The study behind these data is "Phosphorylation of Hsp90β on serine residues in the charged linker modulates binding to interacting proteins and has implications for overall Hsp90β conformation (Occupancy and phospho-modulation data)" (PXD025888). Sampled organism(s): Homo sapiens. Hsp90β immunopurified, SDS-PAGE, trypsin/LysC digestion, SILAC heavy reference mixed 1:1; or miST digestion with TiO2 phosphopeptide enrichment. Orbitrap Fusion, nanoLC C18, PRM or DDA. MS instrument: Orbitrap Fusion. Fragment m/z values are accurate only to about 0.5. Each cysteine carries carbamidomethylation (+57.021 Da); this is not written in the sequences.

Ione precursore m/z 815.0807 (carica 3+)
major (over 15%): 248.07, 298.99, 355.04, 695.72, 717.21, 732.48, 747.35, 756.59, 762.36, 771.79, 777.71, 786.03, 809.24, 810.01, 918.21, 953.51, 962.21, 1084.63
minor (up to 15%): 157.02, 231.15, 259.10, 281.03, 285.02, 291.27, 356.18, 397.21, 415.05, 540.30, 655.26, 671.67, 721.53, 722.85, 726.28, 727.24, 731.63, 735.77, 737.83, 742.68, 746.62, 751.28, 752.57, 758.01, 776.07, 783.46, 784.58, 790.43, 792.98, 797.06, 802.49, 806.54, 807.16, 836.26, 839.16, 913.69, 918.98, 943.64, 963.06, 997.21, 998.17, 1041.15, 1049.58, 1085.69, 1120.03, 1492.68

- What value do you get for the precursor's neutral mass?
  The expression (m/z − 1.00728) × 3 evaluates to 2442.220 Da.

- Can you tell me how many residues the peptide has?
  21 residues.

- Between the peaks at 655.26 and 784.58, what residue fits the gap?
  The spacing comes out at 129.32. That corresponds to glutamate (E), residue mass 129.04.

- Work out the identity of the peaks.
  809.24 prec-H2O+++ | 1084.63 y(19)++ | 747.35 y(12)++ | 962.21 y(16)++ | 248.07 a(2) | 291.27 y(2) | 1041.15 y(18)++ | 540.30 y(4) | 259.10 b(2)-NH3 | 1049.58 y(8) | 913.69 y(7) | 655.26 y(5) | 784.58 y(6) | 1492.68 y(12) | 943.64 b(17)-H2O++

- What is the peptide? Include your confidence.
  QFSSASSQQGQEEK(+8)EEDLK(+8)K(+8)K(+8) (0.99)

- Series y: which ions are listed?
  y2, y4, y5, y6, y7, y8, y12, y16, y18 and y19.